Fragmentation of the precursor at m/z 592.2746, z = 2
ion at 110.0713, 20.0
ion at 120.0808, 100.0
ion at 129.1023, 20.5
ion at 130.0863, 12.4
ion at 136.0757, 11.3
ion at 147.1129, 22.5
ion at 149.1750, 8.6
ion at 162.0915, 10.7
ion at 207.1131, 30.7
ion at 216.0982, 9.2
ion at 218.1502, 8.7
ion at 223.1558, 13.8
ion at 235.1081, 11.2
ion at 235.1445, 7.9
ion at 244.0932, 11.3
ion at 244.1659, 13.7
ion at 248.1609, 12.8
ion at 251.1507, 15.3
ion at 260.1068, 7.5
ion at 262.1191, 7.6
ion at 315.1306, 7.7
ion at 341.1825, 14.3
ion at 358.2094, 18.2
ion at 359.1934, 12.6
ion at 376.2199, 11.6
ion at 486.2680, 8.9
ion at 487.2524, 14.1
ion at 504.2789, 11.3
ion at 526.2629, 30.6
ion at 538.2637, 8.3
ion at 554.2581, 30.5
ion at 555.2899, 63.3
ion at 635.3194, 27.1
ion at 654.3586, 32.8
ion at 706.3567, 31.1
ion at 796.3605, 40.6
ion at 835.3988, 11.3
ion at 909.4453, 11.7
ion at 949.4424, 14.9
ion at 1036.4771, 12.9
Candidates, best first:
#1 FSNEAMQQTK (secure, 99%)
Elemental formula: C49H78N14O18S
Calculated mass: 1182.5339 Da
Share of listed intensity explained: 55%
Bond coverage: 9 of 9
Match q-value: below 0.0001
Protein match: Ribonuclease R (rnr, D5RAL6)
Residues: 223-232
Residues the ladder does not order: none
Ion assignments:
ion at 110.0713, 20.0 (n/a)
ion at 120.0808, 100.0 (imm. F)
ion at 129.1023, 20.5 (y1-H2O)
ion at 130.0863, 12.4 (y1-NH3)
ion at 136.0757, 11.3 (n/a)
ion at 147.1129, 22.5 (y1)
ion at 149.1750, 8.6 (n/a)
ion at 162.0915, 10.7 (n/a)
ion at 207.1131, 30.7 (a2)
ion at 216.0982, 9.2 (internal NE-CO)
ion at 218.1502, 8.7 (n/a)
ion at 223.1558, 13.8 (n/a)
ion at 235.1081, 11.2 (b2)
ion at 235.1445, 7.9 (n/a)
ion at 244.0932, 11.3 (internal NE)
ion at 244.1659, 13.7 (n/a)
ion at 248.1609, 12.8 (y2)
ion at 251.1507, 15.3 (n/a)
ion at 260.1068, 7.5 (internal MQ)
ion at 262.1191, 7.6 (n/a)
ion at 315.1306, 7.7 (internal NEA)
ion at 341.1825, 14.3 (n/a)
ion at 358.2094, 18.2 (y3-H2O)
ion at 359.1934, 12.6 (y3-NH3)
ion at 376.2199, 11.6 (y3)
ion at 486.2680, 8.9 (y4-H2O)
ion at 487.2524, 14.1 (y4-NH3)
ion at 504.2789, 11.3 (y4)
ion at 526.2629, 30.6 (n/a)
ion at 538.2637, 8.3 (n/a)
ion at 554.2581, 30.5 (n/a)
ion at 555.2899, 63.3 (n/a)
ion at 635.3194, 27.1 (y5)
ion at 654.3586, 32.8 (n/a)
ion at 706.3567, 31.1 (y6)
ion at 796.3605, 40.6 (n/a)
ion at 835.3988, 11.3 (y7)
ion at 909.4453, 11.7 (n/a)
ion at 949.4424, 14.9 (y8)
ion at 1036.4771, 12.9 (y9)

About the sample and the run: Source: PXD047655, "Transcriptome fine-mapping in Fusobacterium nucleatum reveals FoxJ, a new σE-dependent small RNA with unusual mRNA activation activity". The sample comes from Fusobacterium nucleatum subsp. nucleatum ATCC 23726. Sample details: strain: ATCC 23726; material: cells; genome: NZ_CP028109.1. The protease here was trypsin. Fragmentation by HCD; spectra measured on Orbitrap Fusion.